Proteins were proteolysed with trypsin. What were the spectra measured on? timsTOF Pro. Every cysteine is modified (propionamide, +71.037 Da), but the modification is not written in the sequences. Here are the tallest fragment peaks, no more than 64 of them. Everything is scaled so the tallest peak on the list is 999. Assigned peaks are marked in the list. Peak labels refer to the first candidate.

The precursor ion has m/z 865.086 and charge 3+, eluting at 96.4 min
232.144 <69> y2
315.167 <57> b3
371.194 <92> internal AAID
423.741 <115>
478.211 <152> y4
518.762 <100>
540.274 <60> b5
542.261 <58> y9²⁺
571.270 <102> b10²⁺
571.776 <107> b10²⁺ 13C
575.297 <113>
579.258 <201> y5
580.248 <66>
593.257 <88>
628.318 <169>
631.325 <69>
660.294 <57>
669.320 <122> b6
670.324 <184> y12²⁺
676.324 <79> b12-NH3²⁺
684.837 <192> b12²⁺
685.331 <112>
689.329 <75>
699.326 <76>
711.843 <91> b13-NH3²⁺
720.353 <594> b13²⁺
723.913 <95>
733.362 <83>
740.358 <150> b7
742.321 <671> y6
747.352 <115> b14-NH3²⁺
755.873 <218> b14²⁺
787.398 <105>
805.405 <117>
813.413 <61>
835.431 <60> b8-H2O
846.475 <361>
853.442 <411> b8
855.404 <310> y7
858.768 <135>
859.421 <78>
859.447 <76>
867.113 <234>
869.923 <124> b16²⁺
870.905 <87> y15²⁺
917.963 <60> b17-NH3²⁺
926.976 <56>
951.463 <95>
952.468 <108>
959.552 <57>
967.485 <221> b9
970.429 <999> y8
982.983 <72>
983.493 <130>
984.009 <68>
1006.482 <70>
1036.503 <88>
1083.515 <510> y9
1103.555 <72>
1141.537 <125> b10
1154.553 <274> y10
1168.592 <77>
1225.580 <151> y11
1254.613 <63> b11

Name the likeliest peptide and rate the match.
KADPQEAINCLNAAIDIYTDMGR - confident, 99%

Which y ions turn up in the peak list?
y2, y4, y5, y6, y7, y8, y9, y10, y11, y12 and y15.

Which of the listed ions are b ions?
b3, b5, b6, b7, b8, b9, b10, b11, b12, b13, b14 and b16.